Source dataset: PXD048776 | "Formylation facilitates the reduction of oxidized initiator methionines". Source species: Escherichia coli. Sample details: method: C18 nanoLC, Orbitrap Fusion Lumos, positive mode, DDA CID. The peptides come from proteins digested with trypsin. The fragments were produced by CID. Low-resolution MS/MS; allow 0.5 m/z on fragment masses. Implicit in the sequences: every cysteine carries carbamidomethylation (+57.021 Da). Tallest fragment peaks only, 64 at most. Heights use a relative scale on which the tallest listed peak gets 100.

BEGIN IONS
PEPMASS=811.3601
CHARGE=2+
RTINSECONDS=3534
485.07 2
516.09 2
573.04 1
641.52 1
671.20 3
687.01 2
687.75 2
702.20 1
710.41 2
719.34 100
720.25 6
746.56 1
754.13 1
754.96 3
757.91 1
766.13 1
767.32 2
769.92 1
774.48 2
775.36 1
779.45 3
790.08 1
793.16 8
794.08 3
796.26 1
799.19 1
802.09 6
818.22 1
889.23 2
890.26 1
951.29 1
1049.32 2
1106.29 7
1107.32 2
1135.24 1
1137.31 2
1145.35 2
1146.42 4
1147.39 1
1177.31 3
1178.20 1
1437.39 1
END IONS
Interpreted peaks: 485.07 -> y3 | 671.20 -> y5 | 818.22 -> y6 | 889.23 -> y7 | 1049.32 -> y8 | 1106.29 -> y9 | 1177.31 -> y10 | 719.34 -> y12++ | 754.96 -> y13++ | 951.29 -> b9 | 1137.31 -> b11 | 802.09 -> precursor-H2O++ | 890.26 -> y7 13C | 1107.32 -> y9 13C | 1178.20 -> y10 13C
Best hit: LAPYAGCAM(ox)GEYFR
Confidence: confident
Modified residues: oxidation on M9 | Mass error: -0.5 ppm | Protein: ATP synthase subunit alpha (atpA, P0ABB2) | Residues: 237-250 | Protein's organism: Escherichia coli | Residues whose order the peaks leave open: P3-Y4, G10-E11, Y12-R14